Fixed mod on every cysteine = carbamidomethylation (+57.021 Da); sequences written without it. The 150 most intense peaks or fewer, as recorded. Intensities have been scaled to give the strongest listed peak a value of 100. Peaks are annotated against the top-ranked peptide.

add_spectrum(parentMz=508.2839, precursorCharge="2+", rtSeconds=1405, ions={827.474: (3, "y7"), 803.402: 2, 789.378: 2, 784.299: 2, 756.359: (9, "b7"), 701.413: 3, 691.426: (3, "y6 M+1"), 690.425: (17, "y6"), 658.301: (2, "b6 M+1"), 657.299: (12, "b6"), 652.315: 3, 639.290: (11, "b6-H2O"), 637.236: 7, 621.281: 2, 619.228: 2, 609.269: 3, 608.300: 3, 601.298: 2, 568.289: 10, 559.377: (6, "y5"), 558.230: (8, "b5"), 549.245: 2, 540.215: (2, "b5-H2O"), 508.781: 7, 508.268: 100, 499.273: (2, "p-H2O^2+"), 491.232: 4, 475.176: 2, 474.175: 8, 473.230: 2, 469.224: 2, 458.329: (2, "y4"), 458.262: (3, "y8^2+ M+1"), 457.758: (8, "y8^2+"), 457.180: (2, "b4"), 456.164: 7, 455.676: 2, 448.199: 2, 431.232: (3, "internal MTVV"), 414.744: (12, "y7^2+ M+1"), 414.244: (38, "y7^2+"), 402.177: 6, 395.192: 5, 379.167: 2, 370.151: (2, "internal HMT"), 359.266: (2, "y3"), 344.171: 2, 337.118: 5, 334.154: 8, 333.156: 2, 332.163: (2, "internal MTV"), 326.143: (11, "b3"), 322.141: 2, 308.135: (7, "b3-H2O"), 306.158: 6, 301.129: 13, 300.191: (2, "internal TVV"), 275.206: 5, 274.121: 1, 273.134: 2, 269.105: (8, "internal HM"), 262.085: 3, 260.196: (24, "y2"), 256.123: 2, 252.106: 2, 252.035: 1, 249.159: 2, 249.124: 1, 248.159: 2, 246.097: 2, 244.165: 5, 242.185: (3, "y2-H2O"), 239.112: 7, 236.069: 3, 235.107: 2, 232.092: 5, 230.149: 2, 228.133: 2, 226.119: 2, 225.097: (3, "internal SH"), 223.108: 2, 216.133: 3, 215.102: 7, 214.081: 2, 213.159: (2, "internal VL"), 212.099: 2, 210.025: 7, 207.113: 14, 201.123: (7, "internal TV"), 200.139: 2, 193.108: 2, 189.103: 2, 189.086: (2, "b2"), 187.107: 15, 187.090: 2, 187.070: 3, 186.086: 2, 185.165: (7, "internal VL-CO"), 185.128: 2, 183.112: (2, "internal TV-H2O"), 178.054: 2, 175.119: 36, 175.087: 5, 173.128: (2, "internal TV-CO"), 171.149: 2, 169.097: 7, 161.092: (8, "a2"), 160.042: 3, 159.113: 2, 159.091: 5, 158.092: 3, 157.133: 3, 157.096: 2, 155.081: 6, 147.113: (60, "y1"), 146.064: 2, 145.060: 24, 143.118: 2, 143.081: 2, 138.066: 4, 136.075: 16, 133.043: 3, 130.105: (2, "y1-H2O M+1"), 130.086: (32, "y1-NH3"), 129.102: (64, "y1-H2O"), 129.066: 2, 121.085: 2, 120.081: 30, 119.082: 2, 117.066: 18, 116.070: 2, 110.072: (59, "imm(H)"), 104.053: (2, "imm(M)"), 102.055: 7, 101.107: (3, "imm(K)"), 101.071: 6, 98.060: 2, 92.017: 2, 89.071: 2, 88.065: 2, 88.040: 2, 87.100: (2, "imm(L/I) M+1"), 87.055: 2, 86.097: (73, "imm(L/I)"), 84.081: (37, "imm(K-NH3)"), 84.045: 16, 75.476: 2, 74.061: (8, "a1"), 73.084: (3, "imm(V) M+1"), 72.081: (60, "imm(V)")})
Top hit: TSHMTVVLK 0.99
Mods: none | Calculated mass: 1014.5532 Da | Precursor mass error: +0.0 ppm | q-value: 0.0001 | Stretches of unproven order: none

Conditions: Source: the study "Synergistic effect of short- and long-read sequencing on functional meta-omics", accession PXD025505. Sample conditions: organism: human gut metagenome; material: feces; clinical group: healthy; extract: protein fraction from sequential DNA/RNA/protein extraction, in-gel tryptic digest. The protease here was trypsin. Acquisition was done on Q Exactive HF.